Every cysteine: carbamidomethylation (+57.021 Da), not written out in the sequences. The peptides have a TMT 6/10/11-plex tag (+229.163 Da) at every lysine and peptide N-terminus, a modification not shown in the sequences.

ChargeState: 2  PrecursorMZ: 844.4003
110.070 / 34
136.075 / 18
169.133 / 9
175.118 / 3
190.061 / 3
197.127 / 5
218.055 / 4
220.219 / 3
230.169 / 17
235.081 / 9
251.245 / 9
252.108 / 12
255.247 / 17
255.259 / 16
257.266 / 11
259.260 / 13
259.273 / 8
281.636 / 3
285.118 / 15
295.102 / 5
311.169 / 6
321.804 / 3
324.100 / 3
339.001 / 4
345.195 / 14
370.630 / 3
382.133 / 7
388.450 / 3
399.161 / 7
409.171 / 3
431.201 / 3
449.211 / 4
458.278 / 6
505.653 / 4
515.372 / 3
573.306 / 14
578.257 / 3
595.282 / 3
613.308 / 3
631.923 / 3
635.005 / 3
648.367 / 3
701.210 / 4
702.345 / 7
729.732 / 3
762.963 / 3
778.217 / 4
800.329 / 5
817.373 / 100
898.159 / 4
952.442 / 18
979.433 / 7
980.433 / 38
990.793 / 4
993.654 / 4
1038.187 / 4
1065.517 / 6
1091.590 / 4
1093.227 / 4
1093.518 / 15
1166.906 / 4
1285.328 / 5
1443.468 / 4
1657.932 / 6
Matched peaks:
817.373,b5
980.433,b6
110.070,imm(H)
136.075,imm(Y)
952.442,a6
230.169,intact tag
1093.518,b7
285.118,y2
345.195,b1
573.306,b3
252.108,internal NH
169.133,internal PV-CO
382.133,y3-NH3
399.161,y3
702.345,b4
458.278,b2
1065.517,a7
311.169,internal PVN
197.127,internal PV
578.257,y5-NH3
595.282,y5
Best match: DIDEDYLPVNHE [almost certain, 99%]
Modified residues: only the fixed ones
Monoisotopic mass: 1686.7940 Da
Mass error: -4.7 ppm
Bond coverage: 9 of 11
Precursor neutral mass: 1686.786 Da
Residues whose order the peaks leave open: P8-V9, H11-E12

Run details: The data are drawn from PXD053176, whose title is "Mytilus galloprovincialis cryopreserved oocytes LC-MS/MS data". Sample from Mytilus galloprovincialis. Conditions of this sample: material: oocytes; multiplexed conditions: seawater control, DMSO 1.5 M, ethylene glycol 1.5 M, each cryoprotectant with flash freezing or monitored slow freezing; fraction: 1. Digestion protease: trypsin. Acquisition was done on LTQ Orbitrap Elite.